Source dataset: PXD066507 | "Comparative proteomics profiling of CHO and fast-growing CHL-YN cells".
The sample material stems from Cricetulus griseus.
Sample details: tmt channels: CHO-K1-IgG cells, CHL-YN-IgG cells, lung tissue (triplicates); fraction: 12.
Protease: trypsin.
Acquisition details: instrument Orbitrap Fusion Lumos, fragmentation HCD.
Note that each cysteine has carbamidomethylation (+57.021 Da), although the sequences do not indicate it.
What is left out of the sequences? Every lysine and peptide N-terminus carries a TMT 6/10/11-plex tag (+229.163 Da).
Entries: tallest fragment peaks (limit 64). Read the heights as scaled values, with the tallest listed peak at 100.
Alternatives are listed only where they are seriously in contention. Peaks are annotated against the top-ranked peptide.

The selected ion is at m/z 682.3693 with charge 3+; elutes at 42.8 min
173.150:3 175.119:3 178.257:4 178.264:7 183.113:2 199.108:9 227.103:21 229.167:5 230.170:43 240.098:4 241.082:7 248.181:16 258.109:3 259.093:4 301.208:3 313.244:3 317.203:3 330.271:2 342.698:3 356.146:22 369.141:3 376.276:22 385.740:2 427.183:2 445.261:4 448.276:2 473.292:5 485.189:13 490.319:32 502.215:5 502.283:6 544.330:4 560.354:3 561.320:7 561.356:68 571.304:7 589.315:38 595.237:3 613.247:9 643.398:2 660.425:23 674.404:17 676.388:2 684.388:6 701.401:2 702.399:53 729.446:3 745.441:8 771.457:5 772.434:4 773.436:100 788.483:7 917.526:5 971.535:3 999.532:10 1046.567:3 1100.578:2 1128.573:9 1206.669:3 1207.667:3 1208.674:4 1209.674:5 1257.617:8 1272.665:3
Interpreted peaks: 376.276 -> y1; 490.319 -> y2; 561.356 -> y3; 660.425 -> y4; 788.483 -> y5; 917.526 -> y6; 1046.567 -> y7; 1272.665 -> y9; 317.203 -> b1; 445.261 -> b2; 502.283 -> b3; 589.315 -> b4; 702.399 -> b5; 773.436 -> b6; 999.532 -> b8; 1128.573 -> b9; 1257.617 -> b10; 473.292 -> y2-NH3; 544.330 -> y3-NH3; 643.398 -> y4-NH3; 771.457 -> y5-NH3; 571.304 -> b4-H2O; 684.388 -> b5-H2O; 561.320 -> a4; 674.404 -> a5; 745.441 -> a6; 971.535 -> a8; 1100.578 -> a9; 199.108 -> int. PE-CO; 227.103 -> int. PE; 240.098 -> int. EQ-H2O; 241.082 -> int. EE-H2O; 258.109 -> int. EQ; 259.093 -> int. EE; 356.146 -> int. PEE; 427.183 -> int. APEE; 485.189 -> int. PEEE; 613.247 -> int. PEEEQ; 230.170 -> intact tag
Best hit: SQGSIAPEEEQVANK - very strong
Molecular formula: C81[13C]8H147N21[15N]2O31
Precursor error: +0.9 ppm
Matched intensity: 86%
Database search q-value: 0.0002